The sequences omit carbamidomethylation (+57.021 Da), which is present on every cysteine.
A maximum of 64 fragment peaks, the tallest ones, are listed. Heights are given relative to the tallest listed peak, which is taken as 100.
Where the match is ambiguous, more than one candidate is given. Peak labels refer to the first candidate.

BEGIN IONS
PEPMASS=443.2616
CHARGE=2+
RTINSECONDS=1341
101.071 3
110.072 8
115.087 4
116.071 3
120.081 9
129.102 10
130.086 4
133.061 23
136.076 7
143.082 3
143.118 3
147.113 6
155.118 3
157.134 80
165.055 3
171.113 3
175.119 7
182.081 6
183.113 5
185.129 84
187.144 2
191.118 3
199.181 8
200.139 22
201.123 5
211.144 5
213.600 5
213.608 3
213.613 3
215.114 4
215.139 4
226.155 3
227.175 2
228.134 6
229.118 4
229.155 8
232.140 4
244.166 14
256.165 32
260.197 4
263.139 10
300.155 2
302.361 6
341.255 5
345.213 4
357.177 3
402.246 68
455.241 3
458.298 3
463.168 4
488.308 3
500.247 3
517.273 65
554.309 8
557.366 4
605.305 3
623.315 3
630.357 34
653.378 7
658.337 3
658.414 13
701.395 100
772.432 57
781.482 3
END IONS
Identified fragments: 175.119 = y1 +R; 232.140 = y2 +G; 402.246 = y4 +GI; 517.273 = y5 +D; 630.357 = y6 +I; 701.395 = y7 +A; 772.432 = y8 +A; 185.129 = b2 +IA; 256.165 = b3 +A; 215.114 = y2-NH3; 500.247 = y5-NH3; 157.134 = a2; 115.087 = AA-CO internal; 143.082 = AA internal; 143.118 = GI-CO internal; 171.113 = GI internal; 201.123 = ID-CO internal; 228.134 = GIG internal; 229.118 = ID internal; 300.155 = AID internal; 357.177 = AIDG internal
Top candidate: IAAIDGIGR [99%]
PTMs: none
Theoretical neutral mass: 884.5080 Da
Precursor mass error: +0.8 ppm
Explained intensity: 69%
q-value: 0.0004
Protein match: tRNA-2-methylthio-N(6)-dimethylallyladenosine synthase (miaB, Q5ZVV6)
Location: 225-233
Organism: Legionella pneumophila
Specificity: one end was not made by the enzyme
Order taken from the database: G6-I7

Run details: The biological material was derived from Legionella pneumophila. For digestion, trypsin was used. The measurements used Q Exactive as the mass spectrometer and HCD for fragmentation.